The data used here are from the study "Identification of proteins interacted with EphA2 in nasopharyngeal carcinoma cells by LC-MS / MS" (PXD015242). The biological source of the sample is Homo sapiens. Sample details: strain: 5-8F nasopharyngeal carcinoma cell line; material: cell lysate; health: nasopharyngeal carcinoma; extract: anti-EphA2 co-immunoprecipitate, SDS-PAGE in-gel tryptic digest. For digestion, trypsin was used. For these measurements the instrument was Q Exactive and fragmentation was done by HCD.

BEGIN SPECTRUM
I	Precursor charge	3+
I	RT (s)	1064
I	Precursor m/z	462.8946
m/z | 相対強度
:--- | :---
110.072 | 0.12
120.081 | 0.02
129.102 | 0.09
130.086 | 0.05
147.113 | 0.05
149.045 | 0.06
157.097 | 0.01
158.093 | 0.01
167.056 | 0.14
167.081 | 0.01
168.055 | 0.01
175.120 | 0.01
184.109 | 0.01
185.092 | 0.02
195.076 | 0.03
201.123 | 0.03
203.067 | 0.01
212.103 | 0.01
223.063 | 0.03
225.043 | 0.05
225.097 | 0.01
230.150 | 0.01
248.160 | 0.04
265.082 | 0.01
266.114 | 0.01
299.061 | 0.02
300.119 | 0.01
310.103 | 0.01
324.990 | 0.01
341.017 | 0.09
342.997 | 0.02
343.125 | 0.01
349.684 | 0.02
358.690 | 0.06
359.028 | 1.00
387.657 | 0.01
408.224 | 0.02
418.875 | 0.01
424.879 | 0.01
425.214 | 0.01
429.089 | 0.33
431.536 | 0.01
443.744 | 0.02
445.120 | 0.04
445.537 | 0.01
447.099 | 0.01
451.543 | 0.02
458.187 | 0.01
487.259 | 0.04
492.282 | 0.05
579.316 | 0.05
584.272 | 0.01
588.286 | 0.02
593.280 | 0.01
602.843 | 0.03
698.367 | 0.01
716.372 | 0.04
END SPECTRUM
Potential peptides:
1. NPSDSAVHSPFTK, 0.99
PTMs: none
Calculated monoisotopic mass: 1385.6575 Da
Matched intensity: 28%
Protein's organism: Homo sapiens
Observed mass: 1385.662 Da
Ion assignments: 110.072 (imm. H); 120.081 (imm. F); 129.102 (y1-H2O); 130.086 (y1-NH3); 147.113 (y1); 184.109 (a2); 195.076 (b2-NH3); 212.103 (b2); 230.150 (y2-H2O); 248.160 (y2); 300.119 (internal PSD); 349.684 (y6-H2O 2+); 358.690 (y6 2+); 408.224 (y7 2+); 424.879 (y12 3+); 425.214 (y12 3+ 13C); 443.744 (y8 2+); 458.187 (internal PSDSA); 487.259 (y9 2+); 492.282 (y4); 579.316 (y5); 588.286 (y11 2+); 698.367 (y6-H2O); 716.372 (y6)